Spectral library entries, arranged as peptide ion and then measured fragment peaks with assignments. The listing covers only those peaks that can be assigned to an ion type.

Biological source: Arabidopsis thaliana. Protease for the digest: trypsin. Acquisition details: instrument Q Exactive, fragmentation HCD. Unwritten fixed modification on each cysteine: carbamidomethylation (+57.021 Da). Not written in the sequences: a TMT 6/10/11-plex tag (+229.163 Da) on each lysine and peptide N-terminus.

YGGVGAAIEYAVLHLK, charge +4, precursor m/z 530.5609
663.363 : 100 b5+
376.274 : 74 y1+
489.358 : 70 y2+
626.415 : 67 y3+
507.273 : 67 b3+
734.397 : 57 b6+
805.444 : 50 b7+
313.711 : 42 y3++
739.497 : 41 y4+
230.169 : 29 intact tag
601.356 : 26 y8++
110.071 : 25 imm(H)
606.338 : 24 b4+
536.841 : 21 y7++
706.408 : 20 a6+
243.133 : 19 IE internal
578.349 : 18 a4+
364.151 : 17 EYA internal
136.076 : 17 imm(Y)
370.255 : 17 y4++
157.133 : 16 AI-CO internal
235.108 : 16 YA internal
455.309 : 14 y6++
251.150 : 12 LH internal
185.128 : 12 AI internal
838.578 : 9 y5+
777.448 : 9 a7+
592.359 : 9 y8-H2O++
223.155 : 8 LH-CO internal
909.609 : 8 y6+
200.103 : 8 GAA internal
419.790 : 8 y5++
479.280 : 7 a3+
334.176 : 7 YAV internal
Assignment confidence: 99%

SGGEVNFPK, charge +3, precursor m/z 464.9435
120.082 : 100 imm(F)
473.336 : 69 y2+
560.296 : 62 b4+
376.281 : 49 y1+
230.173 : 39 intact tag
773.408 : 34 b6+
659.367 : 21 b5+
237.170 : 21 y2++
532.300 : 15 a4+
431.249 : 11 b3+
745.418 : 8 a6+
620.405 : 4 y3+
317.208 : 4 b1+
214.123 : 3 VN internal
359.217 : 3 y4-NH3++
Assignment confidence: 99%

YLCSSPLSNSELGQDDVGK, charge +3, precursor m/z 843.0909
433.294 : 100 y2+
840.408 : 84 b5+
230.169 : 62 intact tag
947.490 : 38 y7+
647.396 : 35 y4+
822.397 : 34 b5-H2O+
376.276 : 34 y1+
532.361 : 29 y3+
1050.544 : 29 b7+
666.344 : 22 b3+
812.421 : 19 a5+
506.315 : 17 b2+
1060.578 : 15 y8+
202.082 : 15 SN internal
890.472 : 14 y6+
393.231 : 12 b1+
136.076 : 12 imm(Y)
298.175 : 9 SPL internal
1137.576 : 9 b8+
186.088 : 9 GQ internal
Assignment confidence: 99%

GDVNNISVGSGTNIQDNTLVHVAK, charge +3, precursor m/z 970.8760
447.320 : 100 y2+
683.451 : 98 y4+
546.390 : 65 y3+
729.384 : 63 b5+
842.470 : 58 b6+
929.503 : 50 b7+
1028.573 : 41 b8+
782.522 : 39 y5+
110.073 : 33 imm(H)
376.281 : 32 y1+
342.229 : 29 y4++
402.225 : 23 b2+
230.174 : 22 intact tag
814.474 : 19 a6+
911.495 : 19 b7-H2O+
615.339 : 19 b4+
1010.564 : 18 b8-H2O+
895.609 : 16 y6+
1085.597 : 16 b9+
237.138 : 16 VH internal
1444.738 : 14 b13+
1225.733 : 13 y9+
209.143 : 13 VH-CO internal
501.296 : 12 b3+
1172.624 : 12 b10+
1353.787 : 10 y10+
1557.836 : 10 b14+
1336.769 : 9 y10-NH3+
1110.696 : 8 y8+
701.385 : 8 a5+
996.655 : 8 y7+
1000.573 : 8 a8+
216.101 : 7 TN internal
Assignment confidence: 99%